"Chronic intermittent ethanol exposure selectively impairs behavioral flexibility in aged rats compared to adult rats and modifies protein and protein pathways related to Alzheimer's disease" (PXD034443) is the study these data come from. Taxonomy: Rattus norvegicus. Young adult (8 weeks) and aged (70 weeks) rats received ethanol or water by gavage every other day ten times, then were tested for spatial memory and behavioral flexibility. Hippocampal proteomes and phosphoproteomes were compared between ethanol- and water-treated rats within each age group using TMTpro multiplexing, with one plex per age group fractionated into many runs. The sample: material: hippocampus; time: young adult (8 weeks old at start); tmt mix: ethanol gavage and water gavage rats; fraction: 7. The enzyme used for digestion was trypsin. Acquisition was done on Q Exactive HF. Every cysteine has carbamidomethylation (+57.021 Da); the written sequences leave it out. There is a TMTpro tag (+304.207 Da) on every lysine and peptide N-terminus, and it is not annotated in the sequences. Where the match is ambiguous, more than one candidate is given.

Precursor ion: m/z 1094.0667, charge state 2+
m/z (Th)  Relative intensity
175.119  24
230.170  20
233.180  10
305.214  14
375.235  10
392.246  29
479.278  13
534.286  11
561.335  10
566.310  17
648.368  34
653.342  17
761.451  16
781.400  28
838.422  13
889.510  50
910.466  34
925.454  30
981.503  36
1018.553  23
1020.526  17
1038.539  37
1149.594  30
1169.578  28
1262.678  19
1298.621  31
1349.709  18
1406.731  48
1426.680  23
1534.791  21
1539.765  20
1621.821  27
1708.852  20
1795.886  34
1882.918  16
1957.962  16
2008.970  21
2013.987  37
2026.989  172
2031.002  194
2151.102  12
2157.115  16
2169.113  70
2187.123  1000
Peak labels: parent = 2187.123, y(8) = 889.510, y(13) = 1406.731, b(8) = 1038.539, y(17) = 1795.886, y(6) = 648.368, b(10) = 1298.621, b(7) = 925.454, y(10) = 1149.594, b(1) = 392.246, b(5) = 781.400, b(9) = 1169.578, y(15) = 1621.821, y(1) = 175.119, b(11) = 1426.680, y(9) = 1018.553, y(14) = 1534.791, b(12) = 1539.765, y(16) = 1708.852, y(11) = 1262.678, y(12) = 1349.709, b(3) = 566.310, b(4) = 653.342, b(8)-H2O = 1020.526, y(7) = 761.451, whole tag = 305.214, b(2) = 479.278, b(6) = 838.422, y(3) = 375.235, y(5) = 561.335
Candidates, best first:
1. SSSSQGSLMEQISSVVTR - very strong, 99%
PTMs: only the fixed ones
Chemical formula: C83[13C]7H156N24[15N]2O34S
Calculated monoisotopic mass: 2186.1174 Da
Bond coverage: 15 of 17
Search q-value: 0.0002
Protein match: Metabotropic glutamate receptor 5 (Grm5, P31424)
Taxon: Rattus norvegicus
Measured neutral mass: 2186.119 Da